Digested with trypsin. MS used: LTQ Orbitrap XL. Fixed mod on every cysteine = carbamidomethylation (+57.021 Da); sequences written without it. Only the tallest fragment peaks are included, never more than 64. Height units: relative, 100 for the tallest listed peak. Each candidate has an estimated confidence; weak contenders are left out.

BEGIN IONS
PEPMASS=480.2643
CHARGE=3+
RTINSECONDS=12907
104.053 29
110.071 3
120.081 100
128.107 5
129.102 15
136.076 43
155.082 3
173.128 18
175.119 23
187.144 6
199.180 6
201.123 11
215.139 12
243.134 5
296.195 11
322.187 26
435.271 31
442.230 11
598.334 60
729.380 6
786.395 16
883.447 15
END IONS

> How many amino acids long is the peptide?
It contains 12 residues.

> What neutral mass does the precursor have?
Multiplying (m/z − 1.00728) by 3 gives a neutral mass of 1437.771 Da.

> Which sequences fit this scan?
VTLLEPGMYIFR
P(correct): 99%
Other candidates: none

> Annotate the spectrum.
Imm-M at 104.053; Imm-F at 120.081; Imm-Y at 136.076; int(PG) at 155.082; a2 at 173.128; y1 at 175.119; int(TL-CO) at 187.144; b2 at 201.123; int(TL) at 215.139; int(LE) at 243.134; b3-H2O at 296.195; y2 at 322.187; y3 at 435.271; y7^2 at 442.230; y4 at 598.334; y5 at 729.380; y6 at 786.395; y7 at 883.447

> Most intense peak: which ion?
The peak at m/z 120.081 is assigned to Imm-F, which represents the immonium ion of phenylalanine.